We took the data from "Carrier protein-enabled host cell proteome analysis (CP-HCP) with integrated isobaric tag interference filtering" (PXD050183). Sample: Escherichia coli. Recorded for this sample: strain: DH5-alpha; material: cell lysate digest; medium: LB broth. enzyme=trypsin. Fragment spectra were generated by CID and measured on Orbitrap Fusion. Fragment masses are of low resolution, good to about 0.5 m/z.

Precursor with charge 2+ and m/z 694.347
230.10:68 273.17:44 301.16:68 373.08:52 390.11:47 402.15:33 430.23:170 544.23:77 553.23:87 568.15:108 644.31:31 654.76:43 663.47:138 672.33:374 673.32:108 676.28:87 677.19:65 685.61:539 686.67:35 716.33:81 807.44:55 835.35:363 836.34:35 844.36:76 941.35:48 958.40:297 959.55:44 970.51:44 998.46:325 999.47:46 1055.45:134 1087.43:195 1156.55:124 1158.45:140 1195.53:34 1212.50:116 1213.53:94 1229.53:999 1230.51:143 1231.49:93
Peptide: (tmt)-AENQYYGTGR
Match confidence: secure
Formula: C57[13C]4H91N16[15N]O20; Monoisotopic mass: 1386.6731 Da; Share of listed intensity explained: 62%; Species: Escherichia coli; Observed mass: 1386.679 Da; Stretches of unproven order: G9-R10
Fragment matches: 273.17 [a1], 301.16 [b1], 373.08 [y4-17], 390.11 [y4], 402.15 [a2], 430.23 [b2], 544.23 [b3], 553.23 [y5], 644.31 [a4], 672.33 [b4], 673.32 [b4+i], 685.61 [prec-18(2+)], 716.33 [y6], 807.44 [a5], 835.35 [b5], 836.34 [b5+i], 844.36 [y7], 941.35 [y8-17], 958.40 [y8], 959.55 [y8+i], 970.51 [a6], 998.46 [b6], 999.47 [b6+i], 1055.45 [b7], 1087.43 [y9], 1156.55 [b8], 1195.53 [b9-18]